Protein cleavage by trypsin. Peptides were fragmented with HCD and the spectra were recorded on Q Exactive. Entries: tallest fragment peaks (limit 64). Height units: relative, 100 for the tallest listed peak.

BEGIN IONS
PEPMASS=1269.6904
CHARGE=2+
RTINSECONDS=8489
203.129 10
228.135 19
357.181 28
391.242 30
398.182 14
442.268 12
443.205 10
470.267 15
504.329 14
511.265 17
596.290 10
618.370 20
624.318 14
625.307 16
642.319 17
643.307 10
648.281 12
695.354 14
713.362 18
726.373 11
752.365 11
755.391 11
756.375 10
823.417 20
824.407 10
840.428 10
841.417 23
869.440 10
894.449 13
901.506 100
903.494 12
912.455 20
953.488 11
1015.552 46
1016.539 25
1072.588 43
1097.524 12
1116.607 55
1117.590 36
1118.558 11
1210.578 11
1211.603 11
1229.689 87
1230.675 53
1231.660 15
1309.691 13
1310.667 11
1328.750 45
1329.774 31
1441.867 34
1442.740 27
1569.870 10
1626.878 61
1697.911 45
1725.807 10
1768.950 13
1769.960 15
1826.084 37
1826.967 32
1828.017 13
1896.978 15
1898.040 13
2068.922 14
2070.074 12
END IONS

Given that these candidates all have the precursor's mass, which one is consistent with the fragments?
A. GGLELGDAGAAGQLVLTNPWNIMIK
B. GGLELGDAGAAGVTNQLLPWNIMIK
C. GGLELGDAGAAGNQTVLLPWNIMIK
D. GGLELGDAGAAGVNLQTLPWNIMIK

Answer A: GGLELGDAGAAGQLVLTNPWNIMIK. Matches (b and y ions) = 17 for A, 14 for B, 14 for C and 14 for D.

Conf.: 0.99
Fragment matches: 901.51 = y7 | 1229.69 = y10 | 1116.61 = y9 | 1015.55 = y8 | 1328.75 = y11 | 1441.87 = y12 | 391.24 = y3 | 357.18 = b4 | 841.42 = b10 | 618.37 = y5 | 823.42 = b10-H2O | 912.46 = b11 | 228.14 = b3 | 713.36 = b8 | 642.32 = b7 | 470.27 = b5 | 695.35 = b8-H2O | 624.32 = b7-H2O | 504.33 = y4 | 1309.69 = b15 | 894.45 = b11-H2O | 1097.52 = b13 | 442.27 = a5 | 752.37 = b9-H2O | 1569.87 = y13